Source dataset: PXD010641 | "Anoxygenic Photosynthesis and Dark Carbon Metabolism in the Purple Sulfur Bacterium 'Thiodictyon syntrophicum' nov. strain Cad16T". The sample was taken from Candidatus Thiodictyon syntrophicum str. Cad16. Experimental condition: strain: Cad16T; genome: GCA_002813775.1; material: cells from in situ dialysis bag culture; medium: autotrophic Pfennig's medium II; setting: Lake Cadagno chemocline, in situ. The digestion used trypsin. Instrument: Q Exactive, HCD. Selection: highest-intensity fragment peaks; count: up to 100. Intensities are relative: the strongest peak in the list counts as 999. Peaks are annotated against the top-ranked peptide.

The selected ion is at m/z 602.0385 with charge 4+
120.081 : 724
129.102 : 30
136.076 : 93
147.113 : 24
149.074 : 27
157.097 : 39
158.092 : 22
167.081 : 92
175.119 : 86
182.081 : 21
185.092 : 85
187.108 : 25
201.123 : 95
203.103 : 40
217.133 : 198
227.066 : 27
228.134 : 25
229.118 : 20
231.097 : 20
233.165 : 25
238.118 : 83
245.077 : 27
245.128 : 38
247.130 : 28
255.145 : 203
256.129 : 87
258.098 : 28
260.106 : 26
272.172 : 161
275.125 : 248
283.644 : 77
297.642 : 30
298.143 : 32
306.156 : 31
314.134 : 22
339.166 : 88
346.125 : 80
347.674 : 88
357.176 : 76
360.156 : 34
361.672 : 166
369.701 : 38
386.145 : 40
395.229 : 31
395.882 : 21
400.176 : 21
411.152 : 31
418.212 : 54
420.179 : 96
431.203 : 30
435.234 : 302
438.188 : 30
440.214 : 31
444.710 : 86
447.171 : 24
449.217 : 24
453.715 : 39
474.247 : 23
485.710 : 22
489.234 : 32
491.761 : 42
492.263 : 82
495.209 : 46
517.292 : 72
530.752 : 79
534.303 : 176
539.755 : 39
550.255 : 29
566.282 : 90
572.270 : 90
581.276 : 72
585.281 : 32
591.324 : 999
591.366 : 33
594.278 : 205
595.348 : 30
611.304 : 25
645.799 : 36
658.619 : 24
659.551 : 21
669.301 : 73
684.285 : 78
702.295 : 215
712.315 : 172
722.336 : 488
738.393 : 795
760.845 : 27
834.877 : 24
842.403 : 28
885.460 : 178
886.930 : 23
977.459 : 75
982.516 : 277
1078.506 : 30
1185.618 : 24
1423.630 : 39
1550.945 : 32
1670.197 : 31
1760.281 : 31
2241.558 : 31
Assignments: 175.119 y(1) +R; 272.172 y(2) +P; 435.234 y(3) +Y; 534.303 y(4) +V; 591.324 y(5) +G; 738.393 y(6) +F; 369.701 y(6)^2; 885.460 y(7) +F; 982.516 y(8) +P; 491.761 y(8)^2; 842.403 y(15)^2; 275.125 b(2) +HH; 438.188 b(3) +Y; 495.209 b(4) +G; 594.278 b(5) +V; 297.642 b(5)^2; 722.336 b(6) +Q; 361.672 b(6)^2; 453.715 b(8)^2 +PS; 977.459 b(9) +A; 489.234 b(9)^2; 1078.506 b(10) +T; 539.755 b(10)^2; 1423.630 b(13) +TED; 712.315 b(13)^2; 760.845 b(14)^2 +P; 158.092 y(1)-NH3; 255.145 y(2)-NH3; 418.212 y(3)-NH3; 420.179 b(3)-H2O; 444.710 b(8)-H2O^2; 530.752 b(10)-H2O^2; 581.276 b(11)-H2O^2; 645.799 b(12)-H2O^2; 247.130 a(2); 566.282 a(5); 129.102 GV-CO internal; 157.097 GV internal; 167.081 PS-H2O internal; 185.092 PS internal; 203.103 TT internal; 217.133 PF-CO internal; 227.066 ED-H2O internal; 228.134 VQ internal; 231.097 TE internal; 238.118 PSA-H2O internal; 245.077 ED internal; 245.128 PF internal; 256.129 PSA internal; 346.125 TED internal; 357.176 PSAT internal; 360.156 DPF internal; 447.171 TTED internal; 449.217 PFFG internal; 120.081 imm. F; 136.076 imm. Y
Peptide call: HHYGVQPSATTEDPFFGVYPR - high
PTMs: none
Molecular formula: C111H153N29O32
Monoisotopic mass: 2404.1236 Da
Precursor mass error: +0.5 ppm
Cleavages seen: 16 of 20
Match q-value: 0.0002
Species: Candidatus Thiodictyon
Order taken from the database: P7-S8, T11-D13